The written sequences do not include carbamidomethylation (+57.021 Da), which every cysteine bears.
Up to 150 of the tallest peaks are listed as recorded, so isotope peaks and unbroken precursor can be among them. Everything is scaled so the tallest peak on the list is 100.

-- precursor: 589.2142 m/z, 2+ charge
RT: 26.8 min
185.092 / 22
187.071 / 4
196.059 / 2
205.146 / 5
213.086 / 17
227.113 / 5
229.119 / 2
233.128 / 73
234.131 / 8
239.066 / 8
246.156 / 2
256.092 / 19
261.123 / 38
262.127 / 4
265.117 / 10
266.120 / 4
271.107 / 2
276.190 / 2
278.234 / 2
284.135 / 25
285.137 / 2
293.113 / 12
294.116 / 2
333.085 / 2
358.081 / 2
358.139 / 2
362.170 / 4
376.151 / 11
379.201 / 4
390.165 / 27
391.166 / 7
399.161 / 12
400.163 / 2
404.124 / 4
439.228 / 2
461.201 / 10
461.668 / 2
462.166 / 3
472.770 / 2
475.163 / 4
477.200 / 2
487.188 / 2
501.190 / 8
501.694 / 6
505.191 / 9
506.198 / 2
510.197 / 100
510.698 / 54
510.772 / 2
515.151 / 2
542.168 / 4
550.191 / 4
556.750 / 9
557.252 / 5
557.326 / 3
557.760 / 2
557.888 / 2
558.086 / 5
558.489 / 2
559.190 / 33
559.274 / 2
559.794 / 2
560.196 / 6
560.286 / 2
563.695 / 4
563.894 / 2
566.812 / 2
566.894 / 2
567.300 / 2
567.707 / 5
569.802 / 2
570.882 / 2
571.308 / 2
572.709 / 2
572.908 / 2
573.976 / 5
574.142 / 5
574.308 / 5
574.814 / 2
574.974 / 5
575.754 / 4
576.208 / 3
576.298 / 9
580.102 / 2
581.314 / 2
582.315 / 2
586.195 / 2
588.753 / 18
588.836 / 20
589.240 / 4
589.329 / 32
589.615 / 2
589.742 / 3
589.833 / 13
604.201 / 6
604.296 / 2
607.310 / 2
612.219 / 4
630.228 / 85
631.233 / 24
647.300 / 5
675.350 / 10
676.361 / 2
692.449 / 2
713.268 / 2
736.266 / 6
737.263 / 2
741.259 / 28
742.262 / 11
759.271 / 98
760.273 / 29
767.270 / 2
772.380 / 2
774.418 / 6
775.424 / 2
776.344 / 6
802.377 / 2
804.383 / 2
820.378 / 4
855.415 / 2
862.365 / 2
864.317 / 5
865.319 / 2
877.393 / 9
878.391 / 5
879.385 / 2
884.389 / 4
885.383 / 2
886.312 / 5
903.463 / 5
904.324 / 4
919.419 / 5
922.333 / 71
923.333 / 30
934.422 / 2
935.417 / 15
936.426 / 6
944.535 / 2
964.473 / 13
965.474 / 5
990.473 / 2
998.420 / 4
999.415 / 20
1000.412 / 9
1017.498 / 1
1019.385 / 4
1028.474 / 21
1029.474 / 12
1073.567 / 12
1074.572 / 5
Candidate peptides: {"[Carbamyl]-DPYEACDGAH": "99%"}
Mods: carbamylation on the N-terminus; Elemental formula: C47H64N14O20S; Calculated monoisotopic mass: 1176.4142 Da; Precursor error: -0.3 ppm; Explained intensity: 61%; Bonds covered: 8 of 9; Organism: Homo sapiens; Neutral mass: 1176.414 Da
Labelled peaks: y2 at 227.11, y3 at 284.14, y4 at 399.16, y5 at 559.19, y6 at 630.23, y7 at 759.27, y8 at 922.33, y8^2 at 461.67, y9 at 1019.39, y9^2 at 510.20, b2 at 256.09, y6-18 at 612.22, y7-18 at 741.26, y8-18 at 904.32, y9-18^2 at 501.19, int PY-28 at 233.13, int PY at 261.12, int YE-28 at 265.12, int YE at 293.11, int CDG at 333.09, int PYE at 390.17, int ACDG at 404.12, int PYEA at 461.20, int PY-28 iso1 at 234.13, int PY iso1 at 262.13, int YE-28 iso1 at 266.12, y3 iso1 at 285.14, int YE iso1 at 294.12, int PYE iso1 at 391.17, y4 iso1 at 400.16, y9-18^2 iso1 at 501.69, y9^2 iso1 at 510.70, y5 iso1 at 560.20, y6 iso1 at 631.23, y7-18 iso1 at 742.26, y7 iso1 at 760.27, y8 iso1 at 923.33

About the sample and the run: This sample is of Homo sapiens origin. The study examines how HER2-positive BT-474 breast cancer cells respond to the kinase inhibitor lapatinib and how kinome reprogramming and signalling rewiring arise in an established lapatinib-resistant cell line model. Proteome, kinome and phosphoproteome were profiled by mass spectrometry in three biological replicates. Recorded for this sample: strain: BT-474; material: cultured breast cancer cells; extract: full proteome, hydrophilic strong anion exchange fractionation; fraction: 24. Fragmentation: HCD.